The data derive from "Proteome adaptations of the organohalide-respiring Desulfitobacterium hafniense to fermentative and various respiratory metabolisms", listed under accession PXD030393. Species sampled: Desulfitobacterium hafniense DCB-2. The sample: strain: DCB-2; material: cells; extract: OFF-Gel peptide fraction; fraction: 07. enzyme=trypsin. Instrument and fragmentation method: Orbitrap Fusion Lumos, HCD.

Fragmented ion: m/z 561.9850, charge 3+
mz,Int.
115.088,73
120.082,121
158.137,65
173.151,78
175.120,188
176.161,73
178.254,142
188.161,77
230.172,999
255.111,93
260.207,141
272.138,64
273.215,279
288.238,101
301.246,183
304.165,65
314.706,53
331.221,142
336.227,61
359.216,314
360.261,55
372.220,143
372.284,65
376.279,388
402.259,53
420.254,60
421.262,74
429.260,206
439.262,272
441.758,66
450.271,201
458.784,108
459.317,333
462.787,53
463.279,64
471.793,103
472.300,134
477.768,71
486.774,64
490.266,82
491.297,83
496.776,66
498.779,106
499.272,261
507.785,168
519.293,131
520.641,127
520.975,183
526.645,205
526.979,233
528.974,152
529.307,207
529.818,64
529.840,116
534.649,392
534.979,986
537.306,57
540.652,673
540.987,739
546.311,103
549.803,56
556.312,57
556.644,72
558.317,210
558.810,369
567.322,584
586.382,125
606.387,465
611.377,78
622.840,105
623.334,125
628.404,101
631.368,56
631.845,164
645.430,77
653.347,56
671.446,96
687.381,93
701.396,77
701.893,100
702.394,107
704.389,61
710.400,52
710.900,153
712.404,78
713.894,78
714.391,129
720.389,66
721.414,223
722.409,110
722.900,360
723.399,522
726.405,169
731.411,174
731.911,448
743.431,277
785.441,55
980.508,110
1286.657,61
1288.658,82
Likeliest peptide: [TMT6plex]-ELRDRDFM[Oxidation]K[TMT6plex]
ID confidence: 0.99
Competing matches: nothing close
Calculated monoisotopic mass: 1682.9180 Da
Error: +9.0 ppm
Matched intensity: 36%
Cleavages seen: 7 of 8
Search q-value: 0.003
Protein's organism: Desulfitobacterium hafniense
Precursor neutral mass: 1682.933 Da
Order not shown by the fragments: F7-M8
Assigned peaks:
376.279  y1+
359.216  b1+
472.300  b2+
628.404  b3+
314.706  b3++
743.431  b4+
372.220  b4++
450.271  b5++
507.785  b6++
459.317  y2-CH4SO+
606.387  y3-CH4SO+
721.414  y4-CH4SO+
611.377  b3-NH3+
726.405  b4-NH3+
441.758  b5-NH3++
498.779  b6-H2O++
499.272  b6-NH3++
331.221  a1+
540.652  precursor-CH4SO+++
556.312  precursor-NH3+++
120.082  F immonium
230.172  cleaved tag
540.987  precursor-CH4SO+++ isotope
556.644  precursor-NH3+++ isotope